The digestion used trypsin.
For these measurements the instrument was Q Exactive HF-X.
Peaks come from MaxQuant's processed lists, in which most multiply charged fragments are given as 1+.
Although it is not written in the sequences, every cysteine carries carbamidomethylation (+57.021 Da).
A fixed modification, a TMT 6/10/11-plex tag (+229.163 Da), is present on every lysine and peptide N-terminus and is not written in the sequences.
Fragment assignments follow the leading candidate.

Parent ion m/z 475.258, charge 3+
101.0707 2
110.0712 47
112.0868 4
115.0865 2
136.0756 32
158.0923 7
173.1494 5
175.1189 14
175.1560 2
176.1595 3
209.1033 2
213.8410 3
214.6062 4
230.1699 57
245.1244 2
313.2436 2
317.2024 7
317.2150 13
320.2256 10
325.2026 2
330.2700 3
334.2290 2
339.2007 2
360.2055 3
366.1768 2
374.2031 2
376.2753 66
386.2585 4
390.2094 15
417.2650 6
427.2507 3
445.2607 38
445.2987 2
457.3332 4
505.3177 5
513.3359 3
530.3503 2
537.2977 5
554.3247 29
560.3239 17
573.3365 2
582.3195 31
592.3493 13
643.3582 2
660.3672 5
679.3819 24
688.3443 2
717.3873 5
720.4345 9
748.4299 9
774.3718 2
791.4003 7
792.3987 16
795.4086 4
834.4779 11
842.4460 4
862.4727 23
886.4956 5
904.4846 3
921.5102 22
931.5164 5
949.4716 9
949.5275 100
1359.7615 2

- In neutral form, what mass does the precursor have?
  1422.752 Da [(m/z − 1.00728) × 3].

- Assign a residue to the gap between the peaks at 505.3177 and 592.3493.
  They sit 87.0316 apart, and that matches serine (S) (residue mass 87.0320).

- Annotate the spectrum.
  376.2753 = y1, 505.3177 = y2, 592.3493 = y3, 679.3819 = y4, 842.4460 = y5, 317.2024 = b1, 445.2607 = b2, 582.3195 = b3, 427.2507 = b2-H2O, 417.2650 = a2, 554.3247 = a3, 101.0707 = immonium Q, 110.0712 = immonium H, 136.0756 = immonium Y, 230.1699 = whole tag

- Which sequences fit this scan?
  SQHYSSEK, near certain

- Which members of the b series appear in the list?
  b1, b2 and b3.

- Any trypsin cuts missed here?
  Count: 0.